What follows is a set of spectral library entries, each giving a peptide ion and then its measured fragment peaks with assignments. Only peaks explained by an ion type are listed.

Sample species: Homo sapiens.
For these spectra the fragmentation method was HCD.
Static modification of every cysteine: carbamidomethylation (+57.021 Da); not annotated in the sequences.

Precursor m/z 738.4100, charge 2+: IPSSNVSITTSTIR
175.118(5)(y1)  183.150(6)(a2)  185.092(10)(PS internal)  201.123(5)(SI internal)  211.144(10)(b2)  215.138(4)(IT internal)  386.168(8)(PSSN internal)  476.285(8)(y4)
485.236(12)(PSSNV internal)  577.330(11)(y5)  672.852(9)(y13-18^2)  678.377(40)(y6)  681.864(77)(y13^2)  791.462(9)(y7)  878.496(100)(y8)  977.562(20)(y9)
1178.635(23)(y11)  1265.664(50)(y12)
Match probability: 0.99

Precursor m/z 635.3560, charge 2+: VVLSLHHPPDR
110.071(21)(imm. H)  171.149(41)(a2)  173.128(3)(LS-28 internal)  175.119(41)(y1)  183.113(6)(LS-18 internal)  199.144(36)(b2)  201.123(21)(LS internal)  275.126(8)(HH internal)
300.192(3)(VLS internal)  312.229(6)(b3)  338.183(3)(SLH internal)  379.687(10)(y6^2)  381.248(18)(b4-18)  387.198(8)(y3)  399.263(6)(b4)  466.242(8)(y4-18)
467.228(7)(y4-17)  479.749(9)(y8^2)  484.250(100)(y4)  536.286(20)(y9^2)  603.304(5)(y5-18)  621.312(39)(y5)  621.409(8)(a6)  649.404(16)(b6)
758.470(6)(a7)  786.462(18)(b7)  871.461(11)(y7)  958.485(22)(y8)  1071.569(22)(y9)
Match probability: 0.99